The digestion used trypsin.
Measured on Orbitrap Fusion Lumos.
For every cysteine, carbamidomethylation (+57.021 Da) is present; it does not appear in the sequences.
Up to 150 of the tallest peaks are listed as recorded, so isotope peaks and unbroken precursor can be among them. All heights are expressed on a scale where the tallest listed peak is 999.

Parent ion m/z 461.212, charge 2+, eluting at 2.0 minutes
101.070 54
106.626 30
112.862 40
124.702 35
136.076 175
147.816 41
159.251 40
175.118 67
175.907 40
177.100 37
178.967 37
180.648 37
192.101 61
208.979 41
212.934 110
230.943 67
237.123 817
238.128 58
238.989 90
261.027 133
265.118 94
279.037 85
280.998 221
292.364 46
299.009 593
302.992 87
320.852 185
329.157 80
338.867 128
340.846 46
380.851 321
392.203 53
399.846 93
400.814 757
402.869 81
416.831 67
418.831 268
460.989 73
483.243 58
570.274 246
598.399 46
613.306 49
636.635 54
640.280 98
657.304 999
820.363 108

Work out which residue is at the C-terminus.
R (arginine).

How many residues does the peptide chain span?
The peptide has 8 residues.

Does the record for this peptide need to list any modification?
No.

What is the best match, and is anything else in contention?
- TYSSGHNR, secure, 99%

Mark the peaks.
{"136.076": "imm. Y", "175.118": "y(1)", "237.123": "a(2)", "238.128": "a(2) isotope", "265.118": "b(2)", "329.157": "y(6)^2+", "483.243": "y(4)", "570.274": "y(5)", "640.280": "y(6)-NH3", "657.304": "y(6)", "820.363": "y(7)"}

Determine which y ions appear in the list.
y1, y4, y5, y6 and y7.

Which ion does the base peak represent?
The signal at m/z 657.304 is annotated y(6): the last 6 residues (SSGHNR), charge 1+.